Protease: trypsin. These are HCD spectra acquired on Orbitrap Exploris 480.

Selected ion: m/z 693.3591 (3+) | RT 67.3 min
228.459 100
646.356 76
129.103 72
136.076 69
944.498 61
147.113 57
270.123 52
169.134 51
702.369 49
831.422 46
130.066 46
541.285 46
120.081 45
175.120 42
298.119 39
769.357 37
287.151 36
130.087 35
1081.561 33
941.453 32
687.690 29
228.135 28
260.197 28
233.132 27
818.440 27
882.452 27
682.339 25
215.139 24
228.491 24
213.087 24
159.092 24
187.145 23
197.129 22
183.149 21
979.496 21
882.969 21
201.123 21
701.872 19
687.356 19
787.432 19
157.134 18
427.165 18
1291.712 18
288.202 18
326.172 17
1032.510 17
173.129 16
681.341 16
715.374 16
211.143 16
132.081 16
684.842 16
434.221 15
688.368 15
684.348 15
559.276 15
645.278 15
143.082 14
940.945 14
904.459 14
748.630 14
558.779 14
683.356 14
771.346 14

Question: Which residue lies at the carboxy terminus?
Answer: Lysine, symbol K.

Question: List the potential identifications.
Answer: QWETLEPLHLEAENQIK
ID confidence: firm
Also possible: none close

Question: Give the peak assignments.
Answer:
- y1-H2O, 129.103
- y1-NH3, 130.087
- y1, 147.113
- Imm-W, 159.092
- y2, 260.197
- a2, 287.151
- b2-NH3, 298.119
- b3-NH3, 427.165
- y9 2+, 541.285
- b9-H2O 2+, 558.779
- b9-NH3 2+, 559.276
- y11 2+, 646.356
- parent-H2O 3+, 687.356
- parent-NH3 3+, 687.690
- y12-H2O 2+, 701.872
- y6, 702.369
- b6-H2O, 769.357
- y7, 831.422
- y15 2+, 882.452
- y8, 944.498
- b8-H2O, 979.496
- y9, 1081.561
- y11, 1291.712

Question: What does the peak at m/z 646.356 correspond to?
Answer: For m/z 646.356, the assignment is y11 2+: the last 11 residues (PLHLEAENQIK), charge 2+.

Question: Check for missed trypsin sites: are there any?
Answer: Count: 0.